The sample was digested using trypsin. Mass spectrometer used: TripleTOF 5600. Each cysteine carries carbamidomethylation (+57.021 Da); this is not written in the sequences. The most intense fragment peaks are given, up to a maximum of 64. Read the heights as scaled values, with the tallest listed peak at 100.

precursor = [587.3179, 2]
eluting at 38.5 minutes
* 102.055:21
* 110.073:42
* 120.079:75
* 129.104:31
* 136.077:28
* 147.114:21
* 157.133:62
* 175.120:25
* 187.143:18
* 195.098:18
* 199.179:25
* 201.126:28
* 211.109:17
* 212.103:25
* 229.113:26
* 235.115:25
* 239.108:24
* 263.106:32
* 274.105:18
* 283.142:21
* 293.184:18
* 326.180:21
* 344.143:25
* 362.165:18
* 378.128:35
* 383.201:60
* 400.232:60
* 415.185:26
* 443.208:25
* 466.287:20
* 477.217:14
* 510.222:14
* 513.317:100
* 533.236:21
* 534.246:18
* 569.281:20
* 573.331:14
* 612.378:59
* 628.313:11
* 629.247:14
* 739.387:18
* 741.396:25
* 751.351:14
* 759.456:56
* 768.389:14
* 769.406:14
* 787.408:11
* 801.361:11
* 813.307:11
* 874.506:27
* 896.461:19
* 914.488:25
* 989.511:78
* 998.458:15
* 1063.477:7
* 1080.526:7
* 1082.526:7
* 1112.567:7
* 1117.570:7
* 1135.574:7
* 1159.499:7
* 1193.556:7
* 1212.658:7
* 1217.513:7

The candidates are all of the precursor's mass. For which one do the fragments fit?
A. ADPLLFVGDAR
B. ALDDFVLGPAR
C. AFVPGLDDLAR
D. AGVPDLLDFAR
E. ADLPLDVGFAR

B

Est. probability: 0.99
Explained peaks: y5 (513.317), y9 (989.511), a2 (157.133), y4 (400.232), y7 (759.456), b4 (415.185), y1 (175.120)